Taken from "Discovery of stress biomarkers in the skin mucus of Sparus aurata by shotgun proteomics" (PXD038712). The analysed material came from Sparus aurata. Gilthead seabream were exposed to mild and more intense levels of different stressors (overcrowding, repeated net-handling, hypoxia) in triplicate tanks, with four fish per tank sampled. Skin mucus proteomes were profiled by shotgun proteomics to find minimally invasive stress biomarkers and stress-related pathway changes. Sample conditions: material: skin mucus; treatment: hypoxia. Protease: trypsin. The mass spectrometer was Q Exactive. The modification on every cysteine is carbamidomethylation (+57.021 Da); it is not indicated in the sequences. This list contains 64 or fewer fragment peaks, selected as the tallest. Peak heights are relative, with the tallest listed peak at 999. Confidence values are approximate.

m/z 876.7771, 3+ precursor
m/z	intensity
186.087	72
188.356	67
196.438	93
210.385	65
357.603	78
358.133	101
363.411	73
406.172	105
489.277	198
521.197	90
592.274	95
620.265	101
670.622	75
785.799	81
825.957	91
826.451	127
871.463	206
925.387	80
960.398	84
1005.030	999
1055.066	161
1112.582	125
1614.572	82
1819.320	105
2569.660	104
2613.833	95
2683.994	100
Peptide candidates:
- YGGQDVPNFPARLNVEPAVDASGVR 90%
Modified residues: none | Monoisotopic mass: 2627.3092 Da | Precursor mass error: +0.1 ppm | Explained intensity: 54% | Bond coverage: 5 of 24 | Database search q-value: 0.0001 | Species: Sparus aurata | Neutral mass: 2627.309 Da | Order not fixed by the main ion series: Y1-Q4, P7-E16, P17-D20, A21-R25
Fragment ions: 489.28 -> y5; 871.46 -> y9; 1005.03 -> y19++; 406.17 -> b4; 521.20 -> b5; 620.27 -> b6; 592.27 -> a6; 186.09 -> int. GQ; 358.13 -> int. GGQD